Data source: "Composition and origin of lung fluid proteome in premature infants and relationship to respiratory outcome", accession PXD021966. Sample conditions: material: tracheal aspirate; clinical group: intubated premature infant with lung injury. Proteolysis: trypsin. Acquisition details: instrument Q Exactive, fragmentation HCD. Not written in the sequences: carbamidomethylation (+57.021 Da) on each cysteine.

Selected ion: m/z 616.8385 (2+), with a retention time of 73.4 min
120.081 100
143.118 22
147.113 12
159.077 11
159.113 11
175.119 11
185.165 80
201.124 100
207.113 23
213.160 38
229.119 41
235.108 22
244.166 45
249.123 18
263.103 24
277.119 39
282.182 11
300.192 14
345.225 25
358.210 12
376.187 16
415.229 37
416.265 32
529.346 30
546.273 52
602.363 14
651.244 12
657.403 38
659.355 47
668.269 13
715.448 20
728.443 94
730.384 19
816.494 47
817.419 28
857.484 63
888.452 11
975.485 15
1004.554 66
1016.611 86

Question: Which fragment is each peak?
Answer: 175.119: y1 +R | 345.225: y3 +GL | 416.265: y4 +A | 529.346: y5 +I | 657.403: y6 +Q | 728.443: y7 +A | 857.484: y8 +E | 1004.554: y9 +F | 229.119: b2 +DI | 376.187: b3 +F | 817.419: b7 | 888.452: b8 +A | 201.124: a2 | 249.123: int. FE-CO | 277.119: int. FE | 120.081: imm(F)

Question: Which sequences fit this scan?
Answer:
1) DIFEAQIAGLR - very high, 99%

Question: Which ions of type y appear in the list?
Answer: y1, y3, y4, y5, y6, y7, y8 and y9.

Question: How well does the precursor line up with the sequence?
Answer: The error is +5.2 ppm, given a calculated m/z of 616.8353.

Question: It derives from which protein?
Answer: Keratin, type II cytoskeletal 7 (KRT7, P08729), residues 139 to 149.

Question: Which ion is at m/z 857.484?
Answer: At m/z 857.484: y8, corresponding to the last 8 residues (EAQIAGLR), charge 1+.